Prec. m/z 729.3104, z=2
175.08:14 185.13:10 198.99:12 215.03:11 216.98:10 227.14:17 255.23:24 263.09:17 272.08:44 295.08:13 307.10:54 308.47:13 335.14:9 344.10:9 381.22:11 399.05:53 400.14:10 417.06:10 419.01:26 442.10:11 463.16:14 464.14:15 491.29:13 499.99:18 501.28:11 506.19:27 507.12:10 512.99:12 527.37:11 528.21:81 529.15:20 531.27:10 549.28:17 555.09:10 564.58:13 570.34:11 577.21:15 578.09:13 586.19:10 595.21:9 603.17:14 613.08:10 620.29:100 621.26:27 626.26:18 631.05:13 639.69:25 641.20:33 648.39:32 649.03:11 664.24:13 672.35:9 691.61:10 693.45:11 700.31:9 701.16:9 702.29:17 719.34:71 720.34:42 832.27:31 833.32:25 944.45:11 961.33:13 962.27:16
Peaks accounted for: 175.08: y1 | 272.08: y2 | 506.19: y4 | 620.29: y5 | 719.34: y6 | 832.27: y7 | 961.33: y8 | 603.17: y5-NH3 | 702.29: y6-NH3 | 944.45: y8-NH3 | 399.05: b4-H3PO4 | 528.21: b5-H3PO4 | 641.20: b6-H3PO4 | 400.14: b4-H3PO4 M+1 | 507.12: y4 M+1 | 529.15: b5-H3PO4 M+1 | 621.26: y5 M+1
Best match: [Ammonia-loss]-QAS[Phospho]M[Oxidation]ELVNSFPR (secure)
Share of listed intensity explained: 45%; Bonds covered: 7 of 11; Protein match: Myc target protein 1 (Myct1, Q8R411); Location: 99-110; Organism: Mus musculus; Precursor neutral mass: 1456.606 Da; Order taken from the database: Q1-M4, S9-F10

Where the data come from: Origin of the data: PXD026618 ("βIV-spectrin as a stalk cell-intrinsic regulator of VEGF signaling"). Species of origin: Mus musculus. Recorded for this sample: material: endothelial cells; extract: phosphopeptide enrichment, Fe-NTA. Acquisition instrument: Orbitrap Fusion Lumos. Fragment m/z values are accurate only to about 0.5.